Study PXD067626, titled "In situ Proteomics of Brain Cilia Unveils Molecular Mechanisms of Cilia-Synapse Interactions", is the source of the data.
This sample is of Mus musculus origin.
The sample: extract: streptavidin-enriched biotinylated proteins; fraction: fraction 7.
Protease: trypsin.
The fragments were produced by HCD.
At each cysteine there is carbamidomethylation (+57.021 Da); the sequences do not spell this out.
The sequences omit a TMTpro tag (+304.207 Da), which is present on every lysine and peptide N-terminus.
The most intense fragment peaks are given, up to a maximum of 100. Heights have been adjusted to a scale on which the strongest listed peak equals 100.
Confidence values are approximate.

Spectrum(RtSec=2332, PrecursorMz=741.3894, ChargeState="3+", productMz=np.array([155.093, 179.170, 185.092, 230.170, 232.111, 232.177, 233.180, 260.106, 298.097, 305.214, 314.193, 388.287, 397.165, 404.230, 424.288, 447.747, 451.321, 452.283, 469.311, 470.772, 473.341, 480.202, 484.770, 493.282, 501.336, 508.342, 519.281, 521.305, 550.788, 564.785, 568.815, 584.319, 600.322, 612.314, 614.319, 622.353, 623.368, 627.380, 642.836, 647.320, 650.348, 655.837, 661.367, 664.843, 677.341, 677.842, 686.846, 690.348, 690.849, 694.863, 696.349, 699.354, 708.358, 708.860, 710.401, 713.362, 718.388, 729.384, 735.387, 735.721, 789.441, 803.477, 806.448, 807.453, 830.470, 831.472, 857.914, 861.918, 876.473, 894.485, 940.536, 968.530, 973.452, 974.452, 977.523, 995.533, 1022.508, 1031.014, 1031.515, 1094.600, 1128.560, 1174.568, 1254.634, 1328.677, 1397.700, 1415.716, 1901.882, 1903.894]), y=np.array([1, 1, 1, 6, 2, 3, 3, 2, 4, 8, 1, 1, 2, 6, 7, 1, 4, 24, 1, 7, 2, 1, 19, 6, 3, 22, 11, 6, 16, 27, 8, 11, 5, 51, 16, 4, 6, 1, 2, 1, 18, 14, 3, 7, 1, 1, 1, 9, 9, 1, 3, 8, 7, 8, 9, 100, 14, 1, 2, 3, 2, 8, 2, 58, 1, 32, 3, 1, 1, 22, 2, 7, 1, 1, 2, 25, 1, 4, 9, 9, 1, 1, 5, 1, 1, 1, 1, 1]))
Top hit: PVCGLHCVTSPSDGK
P(correct): 0.99
Lower-ranked matches: nothing close
Modified residues: only the fixed ones | Chemical formula: C82[13C]14H158N22[15N]4O29S2 | Error: -0.8 ppm | Explained intensity: 53% | Cleavages seen: 13 of 14 | Order not fixed by the main ion series: P1-V2
Labelled peaks:
y5	807.453
b5	831.472
b7^2+	564.785
y7	995.533
y6	894.485
y2	508.342
b6^2+	484.770
b8^2+	614.319
b9-H2O^2+	655.837
b4	718.388
y4	710.401
y8	1094.600
b10-H2O^2+	699.354
a5	803.477
b10^2+ isotope	708.860
cleaved tag	305.214
b9^2+	664.843
b10^2+	708.358
b6	968.530
y3	623.368
y5^2+	404.230
y9	1254.634
internal HC	298.097
y1	451.321
b2	501.336
b3	661.367
y10^2+	696.349
parent-NH3^3+	735.721
b13^2+	857.914
a6	940.536
y5-H2O	789.441
internal VC-CO	232.111
y7-H2O	977.523
parent-H2O^3+	735.387
internal VC	260.106
internal HCV	397.165
a2	473.341
b9	1328.677
b7	1128.560
internal SP	185.092
b10	1415.716
y6-H2O	876.473
b10-H2O	1397.700
y6^2+	447.747